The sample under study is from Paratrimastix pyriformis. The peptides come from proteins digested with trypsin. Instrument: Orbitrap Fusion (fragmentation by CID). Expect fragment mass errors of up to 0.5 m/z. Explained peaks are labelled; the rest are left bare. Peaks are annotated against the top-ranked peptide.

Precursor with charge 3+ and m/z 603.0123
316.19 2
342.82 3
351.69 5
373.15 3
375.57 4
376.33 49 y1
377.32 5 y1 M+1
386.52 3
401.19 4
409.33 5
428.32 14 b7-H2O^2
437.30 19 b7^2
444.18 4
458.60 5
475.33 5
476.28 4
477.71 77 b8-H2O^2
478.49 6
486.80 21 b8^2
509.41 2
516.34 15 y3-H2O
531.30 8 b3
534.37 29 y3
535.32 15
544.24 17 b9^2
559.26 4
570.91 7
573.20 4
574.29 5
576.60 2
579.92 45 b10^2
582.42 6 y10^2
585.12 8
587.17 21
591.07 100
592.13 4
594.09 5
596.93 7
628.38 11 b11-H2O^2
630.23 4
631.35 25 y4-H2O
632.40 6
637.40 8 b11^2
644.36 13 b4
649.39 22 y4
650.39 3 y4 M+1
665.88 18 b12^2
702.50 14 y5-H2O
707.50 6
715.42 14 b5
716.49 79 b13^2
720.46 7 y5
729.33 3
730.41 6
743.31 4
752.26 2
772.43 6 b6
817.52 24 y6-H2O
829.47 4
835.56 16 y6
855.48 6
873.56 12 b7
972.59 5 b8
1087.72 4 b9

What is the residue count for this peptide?
The peptide is 14 residues long.

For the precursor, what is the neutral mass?
It is 1806.015 Da, since (m/z − 1.00728) × 3 gives that value.

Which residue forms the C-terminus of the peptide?
Lysine, i.e. K.

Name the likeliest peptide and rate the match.
(+229.16)-STILAGTVDADGTK(+229.16) [99%]